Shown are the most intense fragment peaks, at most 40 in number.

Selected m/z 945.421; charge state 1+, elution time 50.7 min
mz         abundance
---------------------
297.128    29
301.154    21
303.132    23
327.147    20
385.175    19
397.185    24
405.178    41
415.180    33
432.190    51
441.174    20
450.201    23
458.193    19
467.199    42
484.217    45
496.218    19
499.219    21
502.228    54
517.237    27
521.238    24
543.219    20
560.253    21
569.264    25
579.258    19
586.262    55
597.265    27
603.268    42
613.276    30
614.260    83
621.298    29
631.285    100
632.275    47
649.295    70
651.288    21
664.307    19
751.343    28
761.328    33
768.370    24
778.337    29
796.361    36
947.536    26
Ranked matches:
- AQTNSFFM (confidence 99%)
PTMs: none | Theoretical neutral mass: 944.4062 Da | Explained intensity: 41% | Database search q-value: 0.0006 | Protein: Lithostathine-1-beta (REG1B, P48304)
Explained peaks: b6-H2O 631.285, b6 649.295, b5 502.228, b6-NH3 632.275, b5-H2O 484.217, b7 796.361, a6 621.298, y2 297.128, a7 768.370, b4-H2O 397.185, internal TNS 303.132, internal TNSF 450.201, b3 301.154, internal NSFF 496.218

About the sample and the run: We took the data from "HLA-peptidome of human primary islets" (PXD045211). The specimen is from Homo sapiens. Sample details: material: pancreatic islets; clinical group: non-diabetic donor; treatment: none (untreated); extract: HLA class I-bound peptides (W6/32 immunoprecipitation). There was no protease digestion in this experiment. Which instrument? timsTOF SCP.